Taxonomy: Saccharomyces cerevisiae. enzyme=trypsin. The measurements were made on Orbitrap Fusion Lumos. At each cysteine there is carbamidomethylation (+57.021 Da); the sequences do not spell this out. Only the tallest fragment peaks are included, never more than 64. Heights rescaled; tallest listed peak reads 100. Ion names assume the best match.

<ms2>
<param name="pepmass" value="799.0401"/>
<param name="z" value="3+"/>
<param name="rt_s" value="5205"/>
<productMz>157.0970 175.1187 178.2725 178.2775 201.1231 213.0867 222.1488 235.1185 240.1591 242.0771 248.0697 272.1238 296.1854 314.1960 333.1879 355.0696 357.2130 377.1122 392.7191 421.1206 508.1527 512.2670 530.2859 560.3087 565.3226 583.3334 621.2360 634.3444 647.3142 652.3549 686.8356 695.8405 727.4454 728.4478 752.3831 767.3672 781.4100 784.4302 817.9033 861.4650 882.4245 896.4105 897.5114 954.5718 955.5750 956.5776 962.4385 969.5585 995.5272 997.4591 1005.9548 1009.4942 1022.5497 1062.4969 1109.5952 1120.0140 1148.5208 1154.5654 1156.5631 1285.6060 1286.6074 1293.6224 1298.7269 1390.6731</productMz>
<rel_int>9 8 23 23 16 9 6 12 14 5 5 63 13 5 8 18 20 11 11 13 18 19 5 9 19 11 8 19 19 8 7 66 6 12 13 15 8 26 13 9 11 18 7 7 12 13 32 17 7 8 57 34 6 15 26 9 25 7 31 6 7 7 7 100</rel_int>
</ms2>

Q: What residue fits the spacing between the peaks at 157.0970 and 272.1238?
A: The two peaks differ by 115.0268; this matches aspartate (D), residue mass 115.0269.

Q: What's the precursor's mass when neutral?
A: In daltons, 2394.098, from (m/z − 1.00728) × 3.

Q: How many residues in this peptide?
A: The peptide is 21 residues long.

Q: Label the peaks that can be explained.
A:
| m/z | ion |
|---|---|
| 175.1187 | y1 +R |
| 333.1879 | y3 +AS |
| 767.3672 | y7 |
| 896.4105 | y8 +E |
| 1009.4942 | y9 +L |
| 1156.5631 | y10 +F |
| 1293.6224 | y11 +H |
| 647.3142 | y11²⁺ |
| 1390.6731 | y12 +P |
| 695.8405 | y12²⁺ |
| 752.3831 | y13²⁺ +I |
| 817.9033 | y14²⁺ +M |
| 882.4245 | y15²⁺ +E |
| 962.4385 | y16²⁺ +C |
| 1005.9548 | y17²⁺ +S |
| 1062.4969 | y18²⁺ +L |
| 1120.0140 | y19²⁺ +D |
| 1148.5208 | y20²⁺ +G |
| 157.0970 | b2 +VG |
| 272.1238 | b3 +D |
| 686.8356 | y12-H2O²⁺ |
| 201.1231 | int(LS) |
| 235.1185 | int(PH) |
| 248.0697 | int(SC) |
| 377.1122 | int(SCE) |
| 421.1206 | int(CEM) |
| 508.1527 | int(SCEM) |

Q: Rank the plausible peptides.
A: VGDLSCEMIPHFLESFAEASR, firm

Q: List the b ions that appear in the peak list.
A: b2 and b3.

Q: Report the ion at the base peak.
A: The m/z 1390.6731 peak is y12, meaning the last 12 residues (PHFLESFAEASR), charge 1+.

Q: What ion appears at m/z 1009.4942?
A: m/z 1009.4942 is labelled y9, which refers to the last 9 residues (LESFAEASR), charge 1+.

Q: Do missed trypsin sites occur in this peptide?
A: It has none.